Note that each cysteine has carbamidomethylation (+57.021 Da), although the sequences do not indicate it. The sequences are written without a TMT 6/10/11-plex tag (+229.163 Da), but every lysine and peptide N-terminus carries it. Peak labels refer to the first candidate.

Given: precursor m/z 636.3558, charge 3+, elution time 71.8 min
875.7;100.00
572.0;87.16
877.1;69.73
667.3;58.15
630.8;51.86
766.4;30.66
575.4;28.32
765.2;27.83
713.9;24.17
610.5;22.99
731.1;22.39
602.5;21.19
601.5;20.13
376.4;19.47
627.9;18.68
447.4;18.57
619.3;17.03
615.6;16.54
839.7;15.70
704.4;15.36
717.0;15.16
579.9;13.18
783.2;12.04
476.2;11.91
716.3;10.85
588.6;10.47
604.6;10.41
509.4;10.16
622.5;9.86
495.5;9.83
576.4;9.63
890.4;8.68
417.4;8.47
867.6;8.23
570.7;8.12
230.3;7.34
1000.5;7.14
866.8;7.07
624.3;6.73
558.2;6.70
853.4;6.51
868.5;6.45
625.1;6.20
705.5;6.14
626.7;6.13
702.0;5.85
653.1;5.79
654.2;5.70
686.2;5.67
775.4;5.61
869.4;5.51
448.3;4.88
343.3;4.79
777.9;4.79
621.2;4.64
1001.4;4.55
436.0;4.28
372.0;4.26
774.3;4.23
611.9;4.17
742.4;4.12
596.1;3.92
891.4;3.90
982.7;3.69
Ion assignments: 376.4 y1 +K, 447.4 y2 +A, 575.4 y3 +Q, 704.4 y4 +E, 890.4 y5 +W, 783.2 y10++, 343.3 b1 +I, 742.4 b4 +NRE, 436.0 b5++ +Q, 509.4 b6++ +F, 602.5 b7++ +W, 667.3 b8++ +E, 731.1 b9++ +Q, 766.4 b10++ +A, 717.0 y9-H2O++, 448.3 y2 iso1, 576.4 y3 iso1, 705.5 y4 iso1, 891.4 y5 iso1
ID: INREQFWEQAK (prob. 0.99)
Monoisotopic mass: 1906.0467 Da
Mass error: -0.6 ppm
Bonds covered: 8 of 10
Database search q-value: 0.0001
Organism: Mus musculus
Observed mass: 1906.046 Da

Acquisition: Sampled organism(s): Mus musculus. Digestion of the proteins employed trypsin. Fragmentation mode: CID. Fragments were measured at unit resolution, so match them within 0.5 m/z.